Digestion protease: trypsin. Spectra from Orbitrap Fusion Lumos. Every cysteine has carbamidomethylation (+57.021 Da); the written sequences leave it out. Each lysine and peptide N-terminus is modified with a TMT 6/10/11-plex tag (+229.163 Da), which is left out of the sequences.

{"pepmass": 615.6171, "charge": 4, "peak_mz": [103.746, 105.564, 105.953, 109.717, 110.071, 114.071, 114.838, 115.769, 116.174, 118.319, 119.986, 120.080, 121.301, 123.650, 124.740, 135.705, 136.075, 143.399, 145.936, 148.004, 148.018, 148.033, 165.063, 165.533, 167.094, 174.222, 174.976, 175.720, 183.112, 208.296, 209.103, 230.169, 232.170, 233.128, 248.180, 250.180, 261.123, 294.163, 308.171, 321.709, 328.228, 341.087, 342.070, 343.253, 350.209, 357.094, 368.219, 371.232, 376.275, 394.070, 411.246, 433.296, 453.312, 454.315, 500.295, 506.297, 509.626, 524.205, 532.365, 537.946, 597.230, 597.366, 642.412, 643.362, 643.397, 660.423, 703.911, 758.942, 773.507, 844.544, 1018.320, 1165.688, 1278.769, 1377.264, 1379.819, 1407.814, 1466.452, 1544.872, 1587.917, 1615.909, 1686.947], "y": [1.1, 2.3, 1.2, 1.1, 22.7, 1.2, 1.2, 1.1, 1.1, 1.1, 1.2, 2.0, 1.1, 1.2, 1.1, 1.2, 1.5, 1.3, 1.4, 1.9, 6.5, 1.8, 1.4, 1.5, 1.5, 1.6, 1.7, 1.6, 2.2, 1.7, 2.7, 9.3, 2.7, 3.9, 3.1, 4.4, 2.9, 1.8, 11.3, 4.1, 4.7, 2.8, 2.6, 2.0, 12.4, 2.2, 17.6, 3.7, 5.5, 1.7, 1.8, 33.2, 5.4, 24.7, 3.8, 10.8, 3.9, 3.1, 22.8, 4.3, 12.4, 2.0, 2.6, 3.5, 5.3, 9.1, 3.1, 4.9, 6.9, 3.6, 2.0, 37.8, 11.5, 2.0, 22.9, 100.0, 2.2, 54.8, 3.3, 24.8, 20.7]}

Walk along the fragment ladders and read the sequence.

With m/z 615.6171 and charge 4+, the precursor has a neutral mass of 2458.439 Da.

y ions, from the C-terminus, starting at water plus a proton (19.018):
y1 376.275: +357.257 = K(+229.16)
y2 433.296: +57.021 = G
y3 532.365: +99.069 = V
y4 660.423: +128.058 = Q
y5 773.507: +113.084 = L/I
y6 844.544: +71.037 = A
Whole peptide (MH+) minus the last y ion: 1614.90 = a gap (residues unknown)

b series, N-terminal end first, starting from the mass of a proton (1.007):
b1 343.253: +342.246 = L/I with the terminal +229.16
b? 1165.688: +822.435 = a gap (residues unknown)
b? 1278.769: +113.081 = L/I
b? 1407.814: +129.045 = E
b? 1544.872: +137.058 = H
b? 1615.909: +71.037 = A
b? 1686.947: +71.038 = A

From these steps alone: L[gap 822.435]LEHAALQVGK. L stands for leucine or isoleucine, which have the same mass.

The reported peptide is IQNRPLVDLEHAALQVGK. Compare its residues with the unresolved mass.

Gap 822.435 -> QNRPLVD (822.435)
Total: 2458.443 Da calculated, 2458.439 Da from the precursor.

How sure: 99%
Peaks accounted for: b10 at 1407.814; b11 at 1544.872; b8 at 1165.688; y2 at 433.296; b12 at 1615.909; a10 at 1379.819; y3 at 532.365; H immonium at 110.071; b13 at 1686.947; b9 at 1278.769; tag ion at 230.169; y4 at 660.423; y5 at 773.507; y1 at 376.275; y4-NH3 at 643.397; b4²⁺ at 371.232; y6 at 844.544; b15³⁺ at 643.362; a12 at 1587.917; int(HA) at 209.103; y4-H2O at 642.412; b1 at 343.253; b5-NH3²⁺ at 411.246